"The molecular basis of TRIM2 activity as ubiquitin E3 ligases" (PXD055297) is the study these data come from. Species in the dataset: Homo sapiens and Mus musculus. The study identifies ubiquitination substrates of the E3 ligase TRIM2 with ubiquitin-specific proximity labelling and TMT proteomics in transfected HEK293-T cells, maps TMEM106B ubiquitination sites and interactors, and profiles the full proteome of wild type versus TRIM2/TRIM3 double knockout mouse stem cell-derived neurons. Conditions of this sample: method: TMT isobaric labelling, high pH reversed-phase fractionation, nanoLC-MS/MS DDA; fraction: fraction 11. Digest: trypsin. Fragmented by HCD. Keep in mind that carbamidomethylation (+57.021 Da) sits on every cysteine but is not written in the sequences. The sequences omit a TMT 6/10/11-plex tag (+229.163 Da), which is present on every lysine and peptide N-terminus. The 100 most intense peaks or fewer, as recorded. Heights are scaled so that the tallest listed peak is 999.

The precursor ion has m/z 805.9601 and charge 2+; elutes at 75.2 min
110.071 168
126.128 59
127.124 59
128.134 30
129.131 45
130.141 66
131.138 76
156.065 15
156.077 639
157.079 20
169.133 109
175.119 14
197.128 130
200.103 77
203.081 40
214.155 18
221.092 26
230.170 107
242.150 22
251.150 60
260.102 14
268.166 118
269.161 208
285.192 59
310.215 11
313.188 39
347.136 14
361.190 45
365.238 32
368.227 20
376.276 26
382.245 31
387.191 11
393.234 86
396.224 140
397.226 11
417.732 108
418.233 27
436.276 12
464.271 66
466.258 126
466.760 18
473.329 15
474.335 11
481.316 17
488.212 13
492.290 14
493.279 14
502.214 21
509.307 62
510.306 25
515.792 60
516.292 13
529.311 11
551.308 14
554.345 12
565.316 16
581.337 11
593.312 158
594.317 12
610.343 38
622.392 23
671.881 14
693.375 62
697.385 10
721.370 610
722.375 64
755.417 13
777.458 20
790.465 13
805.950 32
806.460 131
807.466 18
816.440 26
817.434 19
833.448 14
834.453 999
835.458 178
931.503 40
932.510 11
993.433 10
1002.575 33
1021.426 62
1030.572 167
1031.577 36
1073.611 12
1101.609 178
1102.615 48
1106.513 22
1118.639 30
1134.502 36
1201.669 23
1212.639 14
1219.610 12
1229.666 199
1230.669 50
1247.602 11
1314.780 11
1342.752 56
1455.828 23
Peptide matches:
- YAEQLPVAQIIH: 99%
Elemental formula: C72[13C]4H120N17[15N]O20
Monoisotopic mass: 1609.9031 Da
Mass error: +1.6 ppm
Explained intensity: 84%
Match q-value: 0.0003
Measured neutral mass: 1609.906 Da
Residues whose order the peaks leave open: none
Assignments: 110.07 Imm-H, 126.13 tag reporter, 127.12 tag reporter, 128.13 tag reporter, 129.13 tag reporter, 130.14 tag reporter, 131.14 tag reporter, 156.08 y1, 157.08 y1 isotope, 169.13 PV-CO internal, 197.13 PV internal, 200.10 AQ internal, 214.16 QL-CO internal, 230.17 intact tag, 242.15 QL internal, 251.15 y2-H2O, 268.17 PVA internal, 269.16 y2, 313.19 AQI internal, 365.24 a1, 382.25 y3, 393.23 b1, 396.22 PVAQ internal, 397.23 PVAQ internal isotope, 436.28 a2, 464.27 b2, 492.29 y4-H2O, 493.28 y4-NH3, 509.31 PVAQI internal, 510.31 PVAQI internal isotope, 565.32 a3, 581.34 y5, 593.31 b3, 594.32 b3 isotope, 622.39 PVAQII internal, 693.38 a4, 721.37 b4, 722.38 b4 isotope, 777.46 y7, 805.95 precursor 2+, 806.46 a5, 807.47 a5 isotope, 816.44 b5-H2O, 834.45 b5, 835.46 b5 isotope, 931.50 b6, 932.51 b6 isotope, 1002.58 a7, 1030.57 b7, 1031.58 b7 isotope, 1073.61 a8, 1101.61 b8, 1102.62 b8 isotope, 1201.67 y11-NH3, 1212.64 b9-NH3, 1229.67 b9, 1230.67 b9 isotope, 1342.75 b10, 1455.83 b11